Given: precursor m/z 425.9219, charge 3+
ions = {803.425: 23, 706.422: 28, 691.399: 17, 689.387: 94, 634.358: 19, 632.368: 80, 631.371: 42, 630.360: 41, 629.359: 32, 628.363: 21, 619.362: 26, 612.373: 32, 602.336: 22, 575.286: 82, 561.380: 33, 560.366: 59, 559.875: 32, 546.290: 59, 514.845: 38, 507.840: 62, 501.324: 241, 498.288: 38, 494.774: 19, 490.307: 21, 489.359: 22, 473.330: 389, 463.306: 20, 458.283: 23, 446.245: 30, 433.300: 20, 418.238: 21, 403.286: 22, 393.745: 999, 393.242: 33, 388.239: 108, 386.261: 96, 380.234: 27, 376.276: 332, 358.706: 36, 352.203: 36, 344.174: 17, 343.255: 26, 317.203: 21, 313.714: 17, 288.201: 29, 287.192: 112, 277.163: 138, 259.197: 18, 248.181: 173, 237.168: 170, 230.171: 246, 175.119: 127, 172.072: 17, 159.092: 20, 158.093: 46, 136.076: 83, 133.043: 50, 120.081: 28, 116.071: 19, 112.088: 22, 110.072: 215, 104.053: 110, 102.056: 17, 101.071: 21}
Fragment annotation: 376.28: y1, 473.33: y2, 237.17: y2²⁺, 317.20: b1, 388.24: b2, 501.32: b3, 632.37: b4, 689.39: b5, 803.43: b6, 104.05: M immonium, 230.17: tag ion
Shortlist:
  (tmt)-SAIMGNPK(tmt) (high)
Modifications: a TMT 6/10/11-plex tag on the N-terminus and a TMT 6/10/11-plex tag on K8
Chemical formula: C50[13C]8H100N12[15N]2O15S
Monoisotopic mass: 1274.7422 Da
Explained intensity: 35%
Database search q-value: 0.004
Cleavage: one end was not made by the enzyme

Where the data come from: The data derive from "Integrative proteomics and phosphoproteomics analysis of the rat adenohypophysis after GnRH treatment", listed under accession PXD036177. The material is from Rattus norvegicus. Proteins were digested with trypsin. MS2 spectra: HCD, acquired on Q Exactive HF.